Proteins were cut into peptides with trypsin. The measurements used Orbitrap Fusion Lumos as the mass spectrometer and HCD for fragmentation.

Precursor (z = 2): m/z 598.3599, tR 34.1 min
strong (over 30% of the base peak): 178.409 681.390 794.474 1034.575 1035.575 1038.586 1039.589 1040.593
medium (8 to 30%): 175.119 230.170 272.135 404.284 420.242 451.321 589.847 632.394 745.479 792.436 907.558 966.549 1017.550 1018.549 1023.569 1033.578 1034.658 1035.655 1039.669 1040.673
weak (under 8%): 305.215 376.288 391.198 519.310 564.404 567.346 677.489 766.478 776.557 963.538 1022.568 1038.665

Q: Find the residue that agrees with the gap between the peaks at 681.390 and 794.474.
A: That is a gap of 113.084, so it matches leucine or isoleucine (L/I) (residue mass 113.084).

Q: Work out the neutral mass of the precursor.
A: It comes to 1194.705 Da, via (m/z − 1.00728) × 2.

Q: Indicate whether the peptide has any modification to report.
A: Affirmative: a TMTpro tag on the N-terminus.

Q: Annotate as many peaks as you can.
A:
175.119 → y1
272.135 → y2-NH3
305.215 → whole tag
376.288 → a1
391.198 → internal YNL
404.284 → b1
567.346 → b2
589.847 → p-NH3²⁺
681.390 → b3
766.478 → a4
792.436 → y6
794.474 → b4
907.558 → b5

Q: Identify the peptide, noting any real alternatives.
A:
- (+304.21)-VYNLINR (prob. 99%)

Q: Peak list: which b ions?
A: b1, b2, b3, b4 and b5.

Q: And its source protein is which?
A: TRAF2 and NCK-interacting protein kinase (TNIK, Q9UKE5), residues 1079 to 1085.

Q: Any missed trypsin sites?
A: None were missed.

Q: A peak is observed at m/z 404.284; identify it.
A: Peak m/z 404.284 -> b1: the first residue (V), charge 1+.